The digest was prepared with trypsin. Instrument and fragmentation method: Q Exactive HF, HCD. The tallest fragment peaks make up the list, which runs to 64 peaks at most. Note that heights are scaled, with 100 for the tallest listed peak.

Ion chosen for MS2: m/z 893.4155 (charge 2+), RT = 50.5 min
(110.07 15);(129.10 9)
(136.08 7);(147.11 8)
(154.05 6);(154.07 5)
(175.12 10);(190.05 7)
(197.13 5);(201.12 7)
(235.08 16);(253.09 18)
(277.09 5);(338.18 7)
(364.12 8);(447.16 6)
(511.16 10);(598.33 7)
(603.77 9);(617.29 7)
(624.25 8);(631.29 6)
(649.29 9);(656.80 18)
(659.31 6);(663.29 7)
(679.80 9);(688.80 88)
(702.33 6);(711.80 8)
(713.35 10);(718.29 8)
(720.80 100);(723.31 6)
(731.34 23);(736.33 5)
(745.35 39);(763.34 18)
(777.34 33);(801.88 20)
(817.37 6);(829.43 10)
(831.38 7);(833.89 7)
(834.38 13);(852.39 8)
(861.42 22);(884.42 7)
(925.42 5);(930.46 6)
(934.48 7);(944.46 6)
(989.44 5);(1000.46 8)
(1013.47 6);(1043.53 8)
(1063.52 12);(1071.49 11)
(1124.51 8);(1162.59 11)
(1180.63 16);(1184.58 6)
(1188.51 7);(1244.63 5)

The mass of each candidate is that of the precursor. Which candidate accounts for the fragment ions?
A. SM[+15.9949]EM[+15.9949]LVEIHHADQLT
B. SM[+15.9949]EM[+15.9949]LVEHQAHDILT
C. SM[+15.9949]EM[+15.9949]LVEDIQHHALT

B.

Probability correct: 0.99
Peaks accounted for:
ion	m/z
imm. H	110.07
b2	235.08
b3	364.12
b4-CH4SO	447.16
b4	511.16
y5	598.33
b5	624.25
b6-CH4SO	659.31
b11++	663.29
b12-H2O++	711.80
b12++	720.80
b6	723.31
b13++	777.34
b14++	833.89
precursor-CH4SO++	861.42
precursor-H2O++	884.42
b8-CH4SO	925.42
y8	934.48
y9	1063.52
b10-CH4SO	1124.51
y10	1162.59
b10	1188.51